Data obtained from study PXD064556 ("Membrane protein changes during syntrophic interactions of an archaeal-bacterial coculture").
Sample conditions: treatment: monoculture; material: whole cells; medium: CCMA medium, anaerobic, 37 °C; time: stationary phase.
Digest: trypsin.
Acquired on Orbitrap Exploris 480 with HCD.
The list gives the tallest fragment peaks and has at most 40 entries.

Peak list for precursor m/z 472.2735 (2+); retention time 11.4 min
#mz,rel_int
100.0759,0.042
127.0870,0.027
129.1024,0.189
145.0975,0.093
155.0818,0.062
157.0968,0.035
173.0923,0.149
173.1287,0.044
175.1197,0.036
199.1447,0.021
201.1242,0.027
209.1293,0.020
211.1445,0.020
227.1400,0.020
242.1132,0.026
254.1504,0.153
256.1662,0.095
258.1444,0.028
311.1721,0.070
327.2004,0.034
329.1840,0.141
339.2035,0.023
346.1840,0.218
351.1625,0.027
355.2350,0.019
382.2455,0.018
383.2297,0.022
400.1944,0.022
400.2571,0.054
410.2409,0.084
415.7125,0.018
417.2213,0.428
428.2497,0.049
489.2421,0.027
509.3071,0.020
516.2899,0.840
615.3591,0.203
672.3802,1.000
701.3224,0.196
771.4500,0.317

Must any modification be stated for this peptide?
No, nothing to report.

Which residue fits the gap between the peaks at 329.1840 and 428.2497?
Measured gap 99.0657 versus residue mass 99.0684: a match to valine (V).

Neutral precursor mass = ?
942.532 Da, calculated as (m/z − 1.00728) × 2.

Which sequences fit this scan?
ATVGVVAGGGR (confidence 99%)

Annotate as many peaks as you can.
- 129.1024: int VG-CO
- 145.0975: a2
- 155.0818: b2-H2O
- 157.0968: int VG
- 173.0923: b2
- 173.1287: int TV-CO
- 175.1197: y1
- 199.1447: int VV
- 201.1242: int TV
- 254.1504: b3-H2O
- 256.1662: int VGV
- 258.1444: int TVG
- 311.1721: b4-H2O
- 327.2004: int GVVA
- 329.1840: b4
- 346.1840: y4
- 355.2350: int VGVV
- 400.1944: y5-NH3
- 400.2571: a5
- 410.2409: b5-H2O
- 417.2213: y5
- 428.2497: b5
- 509.3071: b6-H2O
- 516.2899: y6
- 615.3591: y7
- 672.3802: y8
- 771.4500: y9